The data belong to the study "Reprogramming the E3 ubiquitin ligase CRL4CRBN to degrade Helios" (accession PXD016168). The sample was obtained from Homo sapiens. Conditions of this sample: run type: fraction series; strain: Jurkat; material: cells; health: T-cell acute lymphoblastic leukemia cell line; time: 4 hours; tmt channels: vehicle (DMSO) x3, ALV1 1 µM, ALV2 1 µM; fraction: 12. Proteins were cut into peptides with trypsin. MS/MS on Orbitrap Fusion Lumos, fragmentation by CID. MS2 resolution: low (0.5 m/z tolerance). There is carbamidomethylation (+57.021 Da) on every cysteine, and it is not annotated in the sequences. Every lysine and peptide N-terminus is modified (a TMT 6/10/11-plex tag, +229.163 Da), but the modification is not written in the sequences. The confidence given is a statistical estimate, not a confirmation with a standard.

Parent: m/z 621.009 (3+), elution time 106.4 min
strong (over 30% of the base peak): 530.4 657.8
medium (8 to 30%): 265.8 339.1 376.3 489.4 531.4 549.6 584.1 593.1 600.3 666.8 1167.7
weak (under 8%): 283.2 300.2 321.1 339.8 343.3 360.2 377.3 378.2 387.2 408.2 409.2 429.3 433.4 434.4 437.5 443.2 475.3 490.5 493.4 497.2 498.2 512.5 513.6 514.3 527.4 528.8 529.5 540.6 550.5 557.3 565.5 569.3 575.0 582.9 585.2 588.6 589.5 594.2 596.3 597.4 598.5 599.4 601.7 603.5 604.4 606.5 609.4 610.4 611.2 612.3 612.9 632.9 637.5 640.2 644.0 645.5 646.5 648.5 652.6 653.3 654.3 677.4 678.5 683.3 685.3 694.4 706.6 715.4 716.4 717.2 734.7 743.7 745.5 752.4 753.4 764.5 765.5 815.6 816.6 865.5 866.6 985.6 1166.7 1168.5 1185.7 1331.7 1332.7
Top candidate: LPSAPSDEASFPGK [99%]
Modified residues: only the fixed ones | Chemical formula: C78[13C]8H135N17[15N]2O26 | Monoisotopic mass: 1860.0035 Da | Matched intensity: 53% | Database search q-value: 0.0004 | Taxon: Homo sapiens | Precursor neutral mass: 1860.005 Da
Fragment ions: y3^2 = 265.8; y1 = 376.3; y2 = 433.4; y2 isotope = 434.4; y3 = 530.4; y3 isotope = 531.4; b9^2 = 549.6; y9^2 or b10-H2O^2 = 584.1; b10^2 = 593.1; b4 = 598.5; b11-H2O^2 = 657.8; b11^2 = 666.8; b13^2 = 743.7